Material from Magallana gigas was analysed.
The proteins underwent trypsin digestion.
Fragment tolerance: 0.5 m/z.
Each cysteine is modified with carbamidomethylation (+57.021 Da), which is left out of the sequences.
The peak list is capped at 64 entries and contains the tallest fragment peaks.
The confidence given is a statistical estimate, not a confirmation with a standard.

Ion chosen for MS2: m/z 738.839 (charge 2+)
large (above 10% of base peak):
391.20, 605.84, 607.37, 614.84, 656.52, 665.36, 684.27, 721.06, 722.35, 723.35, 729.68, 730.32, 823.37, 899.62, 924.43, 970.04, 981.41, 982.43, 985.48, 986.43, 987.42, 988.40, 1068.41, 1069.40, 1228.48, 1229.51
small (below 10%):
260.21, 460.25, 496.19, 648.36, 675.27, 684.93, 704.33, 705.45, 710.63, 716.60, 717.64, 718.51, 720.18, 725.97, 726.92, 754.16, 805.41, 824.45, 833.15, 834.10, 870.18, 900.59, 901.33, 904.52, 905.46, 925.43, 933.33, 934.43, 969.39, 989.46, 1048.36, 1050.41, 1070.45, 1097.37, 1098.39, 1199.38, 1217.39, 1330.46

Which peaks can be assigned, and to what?
260.21 is y2, 460.25 is y4, 607.37 is y5, 722.35 is y6, 823.37 is y7, 924.43 is y8, 981.41 is y9, 1068.41 is y10, 1228.48 is y11, 614.84 is y11(2+), 665.36 is y12(2+), 496.19 is b4, 870.18 is b8, 1217.39 is b11, 1330.46 is b12, 704.33 is y6-H2O, 805.41 is y7-H2O, 1050.41 is y10-H2O, 605.84 is y11-H2O(2+), 391.20 is b3-H2O, 1199.38 is b11-H2O, 729.68 is prec-H2O(2+), 723.35 is y6 iso1, 824.45 is y7 iso1, 925.43 is y8 iso1, 982.43 is y9 iso1, 1069.40 is y10 iso1, 1229.51 is y11 iso1

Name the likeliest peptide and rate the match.
* FTCSGTTDFAEIK (confidence 99%)